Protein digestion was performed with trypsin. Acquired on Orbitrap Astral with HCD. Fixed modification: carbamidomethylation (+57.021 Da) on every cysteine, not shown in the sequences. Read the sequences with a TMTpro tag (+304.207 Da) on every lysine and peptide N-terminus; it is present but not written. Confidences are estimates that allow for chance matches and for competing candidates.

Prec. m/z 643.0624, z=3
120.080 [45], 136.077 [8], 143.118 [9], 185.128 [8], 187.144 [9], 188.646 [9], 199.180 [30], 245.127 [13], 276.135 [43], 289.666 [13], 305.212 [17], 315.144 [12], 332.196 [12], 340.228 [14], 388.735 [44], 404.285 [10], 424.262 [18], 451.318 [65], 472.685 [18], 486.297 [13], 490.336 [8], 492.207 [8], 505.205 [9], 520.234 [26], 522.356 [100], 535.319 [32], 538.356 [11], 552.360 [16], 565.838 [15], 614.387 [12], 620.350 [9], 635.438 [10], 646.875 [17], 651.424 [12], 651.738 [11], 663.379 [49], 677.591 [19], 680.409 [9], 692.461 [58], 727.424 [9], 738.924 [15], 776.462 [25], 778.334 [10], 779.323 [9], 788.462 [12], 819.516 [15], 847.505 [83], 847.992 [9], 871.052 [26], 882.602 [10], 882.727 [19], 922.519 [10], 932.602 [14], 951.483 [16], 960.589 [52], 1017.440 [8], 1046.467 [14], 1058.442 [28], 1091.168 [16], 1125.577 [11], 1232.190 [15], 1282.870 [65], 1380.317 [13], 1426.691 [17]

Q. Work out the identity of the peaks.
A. 451.318 y1 +K, 522.356 y2 +A, 635.438 y3 +I, 692.461 y4 +G, 404.285 b1 +V, 535.319 b2 +M, 663.379 b3 +Q, 776.462 b4 +L, 847.505 b5 +A, 960.589 b6 +L, 332.196 int(ALF), 120.080 immonium F, 305.212 cleaved tag

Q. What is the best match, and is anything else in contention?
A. VMQLALFQGIAK 0.99

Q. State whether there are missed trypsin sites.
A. No site was missed.

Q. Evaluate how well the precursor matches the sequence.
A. From the calculated m/z, 643.0613, an error of +1.7 ppm follows.

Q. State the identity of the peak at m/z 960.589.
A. For m/z 960.589, the assignment is b6: the first 6 residues (VMQLAL), charge 1+.

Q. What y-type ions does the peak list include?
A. y1, y2, y3 and y4.